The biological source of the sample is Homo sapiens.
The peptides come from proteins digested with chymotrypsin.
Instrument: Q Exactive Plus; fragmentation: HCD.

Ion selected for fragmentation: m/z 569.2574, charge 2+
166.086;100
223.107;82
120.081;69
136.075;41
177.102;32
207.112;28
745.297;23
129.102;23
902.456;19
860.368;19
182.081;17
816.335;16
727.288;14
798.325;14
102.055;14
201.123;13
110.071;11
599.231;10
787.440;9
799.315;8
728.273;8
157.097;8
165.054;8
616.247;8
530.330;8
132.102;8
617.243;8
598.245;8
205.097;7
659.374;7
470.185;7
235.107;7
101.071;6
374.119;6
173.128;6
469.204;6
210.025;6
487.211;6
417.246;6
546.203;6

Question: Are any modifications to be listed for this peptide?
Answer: No reportable modification.

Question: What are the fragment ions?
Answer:
166.086 y1
223.107 y2
487.211 b5
745.297 b7
816.335 b8
205.097 y2-H2O
469.204 b5-H2O
470.185 b5-NH3
598.245 b6-H2O
599.231 b6-NH3
727.288 b7-H2O
728.273 b7-NH3
798.325 b8-H2O
799.315 b8-NH3
101.071 a1
129.102 int. VG-CO
157.097 int. VG
374.119 int. DEE
102.055 Imm-E
120.081 Imm-F

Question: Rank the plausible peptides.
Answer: QAATDEEAVGF (confidence 0.99)